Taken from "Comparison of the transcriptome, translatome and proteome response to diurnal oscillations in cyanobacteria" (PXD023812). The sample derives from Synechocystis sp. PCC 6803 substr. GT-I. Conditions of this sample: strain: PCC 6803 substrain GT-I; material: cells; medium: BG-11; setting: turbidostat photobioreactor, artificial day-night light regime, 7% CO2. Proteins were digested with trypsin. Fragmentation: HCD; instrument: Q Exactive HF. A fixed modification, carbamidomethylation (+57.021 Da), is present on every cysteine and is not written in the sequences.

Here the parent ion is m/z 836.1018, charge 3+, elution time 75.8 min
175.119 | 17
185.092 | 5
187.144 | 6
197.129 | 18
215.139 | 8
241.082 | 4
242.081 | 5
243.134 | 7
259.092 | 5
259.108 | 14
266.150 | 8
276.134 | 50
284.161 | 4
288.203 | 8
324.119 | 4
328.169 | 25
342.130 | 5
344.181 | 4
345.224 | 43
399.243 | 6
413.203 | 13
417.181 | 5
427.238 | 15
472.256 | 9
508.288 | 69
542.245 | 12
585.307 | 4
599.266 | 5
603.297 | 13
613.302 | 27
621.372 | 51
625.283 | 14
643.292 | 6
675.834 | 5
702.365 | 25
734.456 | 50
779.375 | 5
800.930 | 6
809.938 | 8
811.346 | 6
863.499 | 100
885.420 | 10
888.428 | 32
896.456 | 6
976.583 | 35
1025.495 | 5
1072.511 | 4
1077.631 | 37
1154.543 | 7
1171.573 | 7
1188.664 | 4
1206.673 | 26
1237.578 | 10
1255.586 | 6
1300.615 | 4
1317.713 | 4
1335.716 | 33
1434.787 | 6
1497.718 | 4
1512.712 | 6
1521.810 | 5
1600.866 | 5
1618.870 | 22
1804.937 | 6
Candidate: FQPVMVGEPSVEETIEILYGLR
Estimated confidence: 0.99
Other contenders: nothing close
PTMs: none
Formula: C114H180N26O35S
Calculated monoisotopic mass: 2505.2825 Da
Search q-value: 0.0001
From protein: ATP-dependent Clp protease regulatory subunit (clpC, Q55662)
Measured neutral mass: 2505.284 Da
Fragment matches: y1 175.119; internal-PS 185.092; internal-TI-CO 187.144; internal-PV 197.129; internal-TI 215.139; internal-EE-H2O 241.082; internal-IE 243.134; internal-EE 259.092; b2-NH3 259.108; internal-PSV-H2O 266.150; b2 276.134; internal-PSV 284.161; y2 288.203; internal-PVM 328.169; internal-ETI 344.181; y3 345.224; internal-EPSV 413.203; internal-MVGE 417.181; internal-PVMV 427.238; b4 472.256; y4 508.288; internal-PSVEE 542.245; b5 603.297; internal-PVMVGE 613.302; y5 621.372; internal-PSVEET 643.292; b6 702.365; y6 734.456; y14-H2O^2+ 800.930; y14^2+ 809.938; y7 863.499; b8 888.428; y8 976.583; b10 1072.511; y9 1077.631; b11 1171.573; y10-H2O 1188.664; y10 1206.673; b12 1300.615; y11-H2O 1317.713; y11 1335.716; y12 1434.787; b14-H2O 1512.712; y13 1521.810; y14-H2O 1600.866; y14 1618.870; y16 1804.937